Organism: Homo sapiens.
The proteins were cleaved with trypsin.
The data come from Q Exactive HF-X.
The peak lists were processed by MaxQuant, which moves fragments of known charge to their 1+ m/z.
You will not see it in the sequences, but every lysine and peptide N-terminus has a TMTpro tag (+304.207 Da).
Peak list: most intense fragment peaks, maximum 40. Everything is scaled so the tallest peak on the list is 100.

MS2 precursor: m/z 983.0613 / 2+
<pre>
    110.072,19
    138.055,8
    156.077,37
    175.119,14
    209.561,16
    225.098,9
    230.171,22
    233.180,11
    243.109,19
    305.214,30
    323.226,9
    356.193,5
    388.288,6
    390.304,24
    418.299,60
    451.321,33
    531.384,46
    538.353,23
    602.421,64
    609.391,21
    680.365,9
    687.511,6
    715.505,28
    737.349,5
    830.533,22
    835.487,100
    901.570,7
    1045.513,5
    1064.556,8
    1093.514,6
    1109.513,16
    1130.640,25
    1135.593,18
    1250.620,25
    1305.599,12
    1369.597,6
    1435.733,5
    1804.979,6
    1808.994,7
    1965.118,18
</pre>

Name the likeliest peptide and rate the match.
1) LIAIN(+0.98)ANDPEASK (99%)

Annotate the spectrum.
* 305.214 = intact tag
* 390.304 = a1
* 418.299 = b1
* 451.321 = y1
* 531.384 = b2
* 538.353 = y2
* 602.421 = b3
* 609.391 = y3
* 687.511 = a4
* 715.505 = b4
* 830.533 = b5
* 835.487 = y5
* 901.570 = b6
* 1064.556 = y7
* 1130.640 = b8
* 1135.593 = y8
* 1250.620 = y9
* 1965.118 = p